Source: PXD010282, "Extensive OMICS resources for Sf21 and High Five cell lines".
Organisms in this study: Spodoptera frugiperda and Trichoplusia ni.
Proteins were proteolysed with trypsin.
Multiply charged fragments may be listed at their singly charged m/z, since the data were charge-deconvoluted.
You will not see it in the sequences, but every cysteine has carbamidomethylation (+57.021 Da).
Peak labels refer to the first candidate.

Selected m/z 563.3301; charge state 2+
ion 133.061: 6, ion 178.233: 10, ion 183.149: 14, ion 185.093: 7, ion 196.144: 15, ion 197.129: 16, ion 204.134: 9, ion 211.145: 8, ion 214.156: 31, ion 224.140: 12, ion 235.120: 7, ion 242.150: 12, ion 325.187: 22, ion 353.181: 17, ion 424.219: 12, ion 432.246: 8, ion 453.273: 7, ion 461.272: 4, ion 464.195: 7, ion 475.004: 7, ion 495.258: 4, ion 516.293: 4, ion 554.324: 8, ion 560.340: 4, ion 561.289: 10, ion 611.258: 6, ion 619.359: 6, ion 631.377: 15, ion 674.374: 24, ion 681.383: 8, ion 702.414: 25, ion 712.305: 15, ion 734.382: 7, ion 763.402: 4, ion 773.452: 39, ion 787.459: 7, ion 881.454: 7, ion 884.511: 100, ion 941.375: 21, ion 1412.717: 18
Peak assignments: y2 +GK 204.134; y4 +ID 432.246; y5 +E 561.289; y6 +L 674.374; y7 +I 787.459; y8 +P 884.511; b2 +QL 242.150; b2-H2O 224.140; a2 214.156; prec-H2O²⁺ 554.324; internal PILE 453.273; internal PILEID 681.383
Ranked matches: {"QLPILEIDGK": "99%"}
Explained intensity: 42%
Source protein: glutathione transferase (LOC113497263, A0A7E5VWQ0)
Neutral mass: 1124.646 Da
Order taken from the database: Q1-L2, I7-D8, G9-K10